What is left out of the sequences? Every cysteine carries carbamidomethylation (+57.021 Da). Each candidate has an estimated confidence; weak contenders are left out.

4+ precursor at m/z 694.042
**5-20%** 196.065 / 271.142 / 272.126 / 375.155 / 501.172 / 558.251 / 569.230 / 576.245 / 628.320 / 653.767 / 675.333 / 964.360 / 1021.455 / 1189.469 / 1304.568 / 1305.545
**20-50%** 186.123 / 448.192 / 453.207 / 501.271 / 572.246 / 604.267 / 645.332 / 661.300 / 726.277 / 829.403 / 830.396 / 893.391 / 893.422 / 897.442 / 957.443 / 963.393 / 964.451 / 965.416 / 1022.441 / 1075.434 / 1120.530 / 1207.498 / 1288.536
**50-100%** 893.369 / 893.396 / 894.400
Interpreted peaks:
- a2, 186.12
- b3, 271.14
- y5-CH4SO, 501.27
- y6-CH4SO, 661.30
- y8, 893.39
- b9, 963.39
- y10, 1021.46
- y11, 1120.53
- b11-NH3, 1189.47
- b12-NH3, 1288.54
- b12, 1305.55
Best match: NVGSFDNNDENVGSGM(ox)VGAPACGDVM(ox)K
Match probability: 60%
Other contenders: another sequence or form (40%)

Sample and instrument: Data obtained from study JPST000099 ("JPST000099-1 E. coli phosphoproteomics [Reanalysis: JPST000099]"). The specimen is from Escherichia coli. Recorded for this sample: extract: phosphopeptide enrichment. The sample was digested using trypsin. The spectra were recorded on TripleTOF 5600.